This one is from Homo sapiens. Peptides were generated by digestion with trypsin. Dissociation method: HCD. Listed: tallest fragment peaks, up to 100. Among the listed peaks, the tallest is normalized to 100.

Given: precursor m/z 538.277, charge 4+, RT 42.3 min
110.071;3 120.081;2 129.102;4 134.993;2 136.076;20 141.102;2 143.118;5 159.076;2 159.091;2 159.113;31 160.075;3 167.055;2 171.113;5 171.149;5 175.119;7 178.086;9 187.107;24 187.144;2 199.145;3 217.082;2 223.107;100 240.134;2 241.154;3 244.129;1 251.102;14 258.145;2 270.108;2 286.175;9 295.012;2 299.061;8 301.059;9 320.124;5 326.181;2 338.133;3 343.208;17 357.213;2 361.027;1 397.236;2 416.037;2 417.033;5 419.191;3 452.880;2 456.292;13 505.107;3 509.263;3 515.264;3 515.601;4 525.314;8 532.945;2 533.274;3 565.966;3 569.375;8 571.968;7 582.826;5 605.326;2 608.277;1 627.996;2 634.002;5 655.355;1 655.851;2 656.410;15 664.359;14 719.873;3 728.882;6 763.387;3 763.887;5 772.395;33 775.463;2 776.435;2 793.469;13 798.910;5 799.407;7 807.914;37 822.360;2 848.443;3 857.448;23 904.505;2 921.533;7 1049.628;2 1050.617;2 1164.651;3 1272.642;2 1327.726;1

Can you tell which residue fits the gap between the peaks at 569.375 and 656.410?
The gap is 87.035, which matches serine (S), residue mass 87.032.

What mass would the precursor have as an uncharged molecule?
2149.079 Da, found by subtracting 1.00728 from the m/z and multiplying the difference by 4.

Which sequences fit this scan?
SYSVVASEYDKQHSILPAR
Reliability: confident, 99%

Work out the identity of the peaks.
110.071 immonium H, 136.076 immonium Y, 143.118 VA-CO internal, 159.076 AS internal, 159.113 SV-CO internal, 171.113 VA internal, 171.149 VV-CO internal, 175.119 y1, 187.107 SV internal, 199.145 VV internal, 217.082 SE internal, 223.107 a2, 240.134 VAS-H2O internal, 244.129 DK internal, 251.102 b2, 258.145 VAS internal, 286.175 SVV internal, 320.124 b3-H2O, 326.181 y3-NH3, 338.133 b3, 343.208 y3, 357.213 SVVA internal, 397.236 y7++, 419.191 b4-H2O, 456.292 y4, 515.264 y13+++, 515.601 y13+++ M+1, 525.314 y9++, 569.375 y5, 571.968 y15+++, 582.826 y10++, 634.002 y17+++, 655.355 y11-H2O++, 655.851 y11-NH3++, 656.410 y6, 664.359 y11++, 719.873 y12-H2O++, 728.882 y12++, 763.387 y13-H2O++, 763.887 y13-NH3++, 772.395 y13++, 775.463 y7-H2O, 776.435 y7-NH3, 793.469 y7, 798.910 y14-H2O++, 799.407 y14-NH3++, 807.914 y14++, 848.443 y15-H2O++, 857.448 y15++, 904.505 y8-NH3, 921.533 y8, 1049.628 y9, 1164.651 y10, 1327.726 y11

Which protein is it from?
E3 ubiquitin-protein ligase MYCBP2 (MYCBP2, O75592), residues 3476 to 3494.

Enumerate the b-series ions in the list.
b2 and b3.

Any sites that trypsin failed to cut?
The missed-cleavage count is 1, with no cut after K11.

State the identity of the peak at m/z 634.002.
The m/z 634.002 peak is y17+++, meaning the last 17 residues (SVVASEYDKQHSILPAR), charge 3+.